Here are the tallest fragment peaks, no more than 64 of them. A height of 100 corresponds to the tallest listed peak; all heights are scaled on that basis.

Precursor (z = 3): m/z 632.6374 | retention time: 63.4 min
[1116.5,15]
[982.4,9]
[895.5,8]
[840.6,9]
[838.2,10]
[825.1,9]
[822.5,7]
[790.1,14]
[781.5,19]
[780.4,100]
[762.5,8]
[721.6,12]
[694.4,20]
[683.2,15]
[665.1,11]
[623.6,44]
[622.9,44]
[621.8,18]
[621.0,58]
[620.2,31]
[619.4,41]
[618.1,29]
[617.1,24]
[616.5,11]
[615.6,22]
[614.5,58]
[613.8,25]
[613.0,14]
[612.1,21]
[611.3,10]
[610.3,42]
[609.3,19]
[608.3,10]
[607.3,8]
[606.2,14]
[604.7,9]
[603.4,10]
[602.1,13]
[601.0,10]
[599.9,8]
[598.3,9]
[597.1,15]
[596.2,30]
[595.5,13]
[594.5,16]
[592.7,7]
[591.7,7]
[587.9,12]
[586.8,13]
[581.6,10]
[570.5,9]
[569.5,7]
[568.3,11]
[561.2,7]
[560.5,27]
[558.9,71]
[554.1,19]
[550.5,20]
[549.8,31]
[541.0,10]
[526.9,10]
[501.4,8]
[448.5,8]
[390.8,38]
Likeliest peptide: DTTHIKFASDPGC(cam)AFTK [very high]
Modified residues: carbamidomethylation on C13
Molecular formula: C83H126N22O27S
Calculated monoisotopic mass: 1894.8883 Da
Source protein: Peroxiredoxin AHP1 (AHP1, P38013)
Protein positions: 108-124
Protein's organism: Saccharomyces cerevisiae
Order taken from the database: F7-A8, G12-F15, T16-K17
Ions assigned:
mz,ion
390.8,y7^2
549.8,b10-H2O^2
558.9,b10^2
568.3,b5
591.7,y11-H2O^2
594.5,y16^3
601.0,y11^2
608.3,y5-H2O
609.3,y5-NH3
665.1,y12^2
683.2,y6
721.6,y13^2
780.4,y7
781.5,y7+i
790.1,y14^2
825.1,b15^2
840.6,y15^2
895.5,y8
982.4,y9
1116.5,b10

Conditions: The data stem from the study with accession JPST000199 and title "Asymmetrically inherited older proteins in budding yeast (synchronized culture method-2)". The sample was taken from Saccharomyces cerevisiae. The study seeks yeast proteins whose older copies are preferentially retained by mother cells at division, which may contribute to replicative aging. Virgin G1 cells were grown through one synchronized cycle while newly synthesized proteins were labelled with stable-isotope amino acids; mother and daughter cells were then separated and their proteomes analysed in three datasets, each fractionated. Experimental condition: run type: fraction series; material: mother cells; time: one synchronized cell cycle from virgin G1 cells; fraction: 15. Digestion: trypsin. Source instrument: LTQ Orbitrap. Fragment m/z values are accurate only to about 0.5.